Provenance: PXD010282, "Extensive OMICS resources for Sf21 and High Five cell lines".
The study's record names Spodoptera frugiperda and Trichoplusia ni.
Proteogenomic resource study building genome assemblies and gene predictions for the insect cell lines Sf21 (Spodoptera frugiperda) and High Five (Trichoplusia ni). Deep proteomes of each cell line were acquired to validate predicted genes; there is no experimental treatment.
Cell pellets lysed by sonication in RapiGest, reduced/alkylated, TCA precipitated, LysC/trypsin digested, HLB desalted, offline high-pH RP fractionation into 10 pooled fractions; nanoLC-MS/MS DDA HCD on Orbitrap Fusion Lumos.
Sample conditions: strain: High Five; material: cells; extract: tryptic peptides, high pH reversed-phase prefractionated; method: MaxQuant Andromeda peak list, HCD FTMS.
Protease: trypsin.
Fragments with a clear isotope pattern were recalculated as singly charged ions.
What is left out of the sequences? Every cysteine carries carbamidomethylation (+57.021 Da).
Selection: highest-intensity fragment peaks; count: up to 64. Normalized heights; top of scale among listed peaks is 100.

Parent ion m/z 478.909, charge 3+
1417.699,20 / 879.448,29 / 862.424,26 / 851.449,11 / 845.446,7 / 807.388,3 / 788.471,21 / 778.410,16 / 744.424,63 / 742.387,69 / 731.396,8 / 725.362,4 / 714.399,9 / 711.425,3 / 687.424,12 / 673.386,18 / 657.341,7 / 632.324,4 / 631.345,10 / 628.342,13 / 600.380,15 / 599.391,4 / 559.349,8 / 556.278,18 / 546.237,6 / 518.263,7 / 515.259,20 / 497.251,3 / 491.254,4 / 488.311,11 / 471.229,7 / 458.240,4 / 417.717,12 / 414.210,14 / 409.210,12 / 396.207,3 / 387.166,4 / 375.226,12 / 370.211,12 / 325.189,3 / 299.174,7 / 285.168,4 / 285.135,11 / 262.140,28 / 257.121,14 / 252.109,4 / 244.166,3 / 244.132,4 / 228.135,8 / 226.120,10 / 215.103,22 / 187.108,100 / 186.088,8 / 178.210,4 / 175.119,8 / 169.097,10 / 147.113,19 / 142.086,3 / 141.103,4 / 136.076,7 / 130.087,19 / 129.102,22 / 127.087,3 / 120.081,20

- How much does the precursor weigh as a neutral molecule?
  A neutral mass of 1433.705 Da follows from (m/z − 1.00728) × 3.

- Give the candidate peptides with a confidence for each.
  1. RQETLNHFFDK, 99%

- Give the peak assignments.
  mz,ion
120.081,F immonium
129.102,y1-H2O
130.087,y1-NH3
147.113,y1
244.132,y2-H2O
262.140,y2
285.168,b2
409.210,y3
414.210,b3
497.251,b4-H2O
515.259,b4
556.278,y4
628.342,b5
725.362,b6-NH3
742.387,b6
807.388,y6
851.449,a7
862.424,b7-NH3
879.448,b7

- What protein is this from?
  Trichohyalin (LOC113497246, A0A7E5VW14, Trichoplusia ni), residues 334 to 344.